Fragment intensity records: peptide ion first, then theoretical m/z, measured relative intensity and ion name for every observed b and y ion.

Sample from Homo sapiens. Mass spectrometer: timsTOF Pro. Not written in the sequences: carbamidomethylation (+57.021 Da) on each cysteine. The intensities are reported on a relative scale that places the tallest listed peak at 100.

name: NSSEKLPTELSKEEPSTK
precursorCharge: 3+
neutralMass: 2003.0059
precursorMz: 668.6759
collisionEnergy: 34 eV
moz: [409.716, 418.157, 432.245, 546.252, 550.285, 659.336, 673.346, 690.330, 729.888, 793.935, 818.425, 901.973, 905.457, 945.489, 986.479, 1018.542, 1099.563, 1345.685]
intensity: [97, 18, 70, 62, 100, 69, 87, 71, 70, 53, 53, 47, 25, 44, 70, 52, 8, 82]
ann: ["y7 2+", "b4", "y4", "b5", "b10 2+", "b6", "y12 2+", "y6", "y13 2+", "y14 2+", "y7", "y16 2+", "y8", "y17 2+", "b9", "y9", "b10", "y12"]

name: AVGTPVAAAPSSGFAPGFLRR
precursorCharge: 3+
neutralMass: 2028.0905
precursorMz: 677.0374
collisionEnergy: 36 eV
moz: [426.235, 646.349, 681.867, 717.386, 752.905, 802.439, 850.965, 901.489, 930.000, 1107.606, 1194.638, 1698.885]
intensity: [64, 55, 6, 56, 100, 46, 93, 80, 84, 38, 40, 6]
ann: ["b5", "y12 2+", "y13 2+", "y14 2+", "y15 2+", "y16 2+", "y17 2+", "y18 2+", "y19 2+", "y10", "y11", "b19"]

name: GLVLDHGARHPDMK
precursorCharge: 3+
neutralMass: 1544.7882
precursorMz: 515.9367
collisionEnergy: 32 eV
moz: [270.181, 278.153, 456.229, 490.233, 524.759, 634.828, 638.814, 783.393, 854.430, 911.452, 1048.510, 1163.537]
intensity: [59, 92, 62, 58, 77, 60, 100, 42, 54, 73, 9, 45]
ann: ["b3", "y2", "y8 2+", "y4", "y9 2+", "b12 2+", "y11 2+", "y6", "y7", "y8", "y9", "y10"]

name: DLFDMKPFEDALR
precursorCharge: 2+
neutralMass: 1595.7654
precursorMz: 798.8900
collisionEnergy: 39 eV
moz: [229.118, 359.240, 376.187, 474.267, 491.214, 603.310, 622.254, 750.349, 750.378, 847.402, 847.431, 975.526, 994.470, 1106.566, 1123.513, 1221.593, 1368.662]
intensity: [92, 52, 73, 56, 100, 19, 74, 32, 36, 54, 65, 50, 48, 17, 52, 32, 32]
ann: ["b2", "y3", "b3", "y4", "b4", "y5", "b5", "b6", "y6", "b7", "y7", "y8", "b8", "y9", "b9", "y10", "y11"]

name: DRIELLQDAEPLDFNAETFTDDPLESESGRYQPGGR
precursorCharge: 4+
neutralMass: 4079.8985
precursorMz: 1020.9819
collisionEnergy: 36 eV
moz: [386.215, 514.262, 514.273, 640.828, 697.370, 766.876, 828.417, 868.489, 920.957, 932.427, 983.516, 985.479, 1005.961, 1056.485, 1121.006, 1160.061, 1401.136]
intensity: [70, 77, 47, 100, 92, 54, 72, 15, 52, 64, 22, 57, 68, 73, 63, 38, 68]
ann: ["y4", "b4", "y5", "b11 2+", "b12 2+", "y14 2+", "b14 2+", "b7", "b16 2+", "y17 2+", "b8", "b17 2+", "y18 2+", "y19 2+", "y20 2+", "b20 2+", "y25 2+"]

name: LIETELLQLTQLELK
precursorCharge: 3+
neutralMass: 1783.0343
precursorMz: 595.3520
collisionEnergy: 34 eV
moz: [260.197, 389.239, 457.266, 502.324, 586.308, 630.382, 699.392, 731.430, 844.514, 972.572, 1085.656]
intensity: [41, 50, 100, 26, 58, 54, 50, 52, 43, 62, 25]
ann: ["y2", "y3", "b4", "y4", "b5", "y5", "b6", "y6", "y7", "y8", "y9"]

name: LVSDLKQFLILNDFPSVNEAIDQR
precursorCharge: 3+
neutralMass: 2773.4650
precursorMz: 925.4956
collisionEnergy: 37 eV
moz: [300.192, 301.666, 303.178, 418.204, 522.808, 531.289, 564.786, 579.350, 602.326, 635.892, 638.320, 656.398, 692.914, 731.368, 750.427, 752.855, 809.397, 823.961, 845.411, 931.525, 944.480, 1022.559, 1031.512, 1044.609, 1128.564, 1157.693, 1270.777, 1275.633, 1281.664, 1331.198, 1390.660]
intensity: [69, 7, 50, 79, 69, 31, 87, 71, 50, 39, 81, 67, 100, 78, 52, 83, 75, 75, 69, 17, 71, 80, 7, 54, 63, 35, 9, 40, 46, 7, 24]
ann: ["b3", "y5 2+", "y2", "y3", "b9 2+", "y4", "y10 2+", "b10 2+", "y5", "b11 2+", "y11 2+", "b6", "b12 2+", "y6", "b13 2+", "y13 2+", "y14 2+", "b14 2+", "y7", "b8", "y8", "b18 2+", "y9", "b9", "y10", "b10", "b11", "y11", "y22 2+", "y23 2+", "y12"]

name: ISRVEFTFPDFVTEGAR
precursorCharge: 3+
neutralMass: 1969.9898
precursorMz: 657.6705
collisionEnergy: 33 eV
moz: [417.229, 432.220, 496.246, 533.268, 585.336, 596.803, 632.336, 732.404, 779.405, 833.452, 894.432, 980.520, 991.484]
intensity: [92, 80, 100, 68, 54, 57, 55, 35, 71, 32, 99, 61, 39]
ann: ["b7 2+", "y4", "y9 2+", "y5", "b5", "b10 2+", "y6", "b6", "y7", "b7", "y8", "b8", "y9"]

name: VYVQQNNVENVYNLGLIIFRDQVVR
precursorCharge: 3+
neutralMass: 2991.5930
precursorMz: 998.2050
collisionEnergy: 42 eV
moz: [362.207, 490.266, 516.801, 618.325, 732.367, 771.959, 846.410, 853.491, 945.479, 960.047, 1024.568, 1074.102, 1131.124, 1188.145, 1189.137, 1252.174, 1316.204, 1365.738]
intensity: [51, 94, 55, 55, 24, 50, 38, 100, 48, 42, 7, 41, 66, 58, 7, 47, 61, 33]
ann: ["b3", "b4", "y8 2+", "b5", "b6", "y13 2+", "b7", "y14 2+", "b8", "y16 2+", "y17 2+", "y18 2+", "y19 2+", "y20 2+", "b20 2+", "y21 2+", "y22 2+", "y23 2+"]

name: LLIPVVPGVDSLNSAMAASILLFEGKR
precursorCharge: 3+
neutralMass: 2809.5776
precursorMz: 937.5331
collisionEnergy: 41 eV
moz: [437.312, 635.449, 862.515, 888.592, 904.490, 962.004, 1011.538, 1040.049, 1062.631, 1088.575, 1133.668, 1236.170]
intensity: [50, 70, 16, 16, 64, 73, 100, 79, 41, 56, 48, 8]
ann: ["b4", "b6", "y7", "b9", "y17 2+", "y18 2+", "y19 2+", "y20 2+", "y9", "y21 2+", "y10", "y24 2+"]

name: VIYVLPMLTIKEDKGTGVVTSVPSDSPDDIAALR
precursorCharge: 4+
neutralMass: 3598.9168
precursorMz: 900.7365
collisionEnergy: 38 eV
moz: [376.223, 430.277, 435.738, 475.292, 479.254, 588.376, 628.810, 658.388, 721.860, 773.415, 870.468, 871.452, 950.487, 957.500, 1072.527, 1123.129, 1159.559, 1172.663, 1256.612, 1322.219]
intensity: [52, 57, 80, 52, 100, 42, 87, 88, 85, 39, 49, 48, 58, 17, 48, 61, 39, 33, 73, 66]
ann: ["b3", "y4", "y8 2+", "b4", "y9 2+", "b5", "y12 2+", "y6", "y14 2+", "y7", "y8", "y17 2+", "y19 2+", "y9", "y10", "b21 2+", "y11", "b22 2+", "y12", "b25 2+"]

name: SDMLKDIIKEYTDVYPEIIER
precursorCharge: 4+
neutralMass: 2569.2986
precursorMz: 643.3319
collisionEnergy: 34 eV
moz: [334.107, 378.716, 417.246, 447.191, 530.330, 659.372, 668.844, 690.313, 756.425, 776.882, 803.397, 916.481, 919.488, 1044.576, 1651.825]
intensity: [36, 77, 24, 4, 40, 33, 40, 28, 74, 100, 41, 22, 29, 19, 4]
ann: ["b3", "y6 2+", "y3", "b4", "y4", "y5", "b11 2+", "b6", "y6", "b13 2+", "b7", "b8", "y7", "b9", "b14"]

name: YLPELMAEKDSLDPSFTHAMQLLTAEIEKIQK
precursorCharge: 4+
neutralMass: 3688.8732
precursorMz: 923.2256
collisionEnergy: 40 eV
moz: [275.171, 277.155, 374.207, 388.255, 479.782, 503.250, 516.350, 530.306, 586.848, 639.308, 645.393, 695.850, 747.375, 753.363, 758.477, 808.458, 818.412, 876.987, 887.520, 927.511, 958.557, 1044.562, 1059.604, 1073.512, 1075.549, 1093.088, 1172.688, 1308.173, 1316.145, 1505.719]
intensity: [61, 25, 46, 55, 58, 5, 52, 100, 66, 88, 33, 49, 26, 77, 45, 64, 22, 20, 36, 60, 13, 52, 49, 39, 33, 51, 28, 47, 43, 30]
ann: ["y2", "b2", "b3", "y3", "y8 2+", "b4", "y4", "y9 2+", "y10 2+", "b11 2+", "y5", "b12 2+", "b6", "b13 2+", "y6", "y14 2+", "b7", "y15 2+", "y7", "y16 2+", "y8", "y18 2+", "y9", "b19 2+", "b9", "y19 2+", "y10", "y23 2+", "b23 2+", "b13"]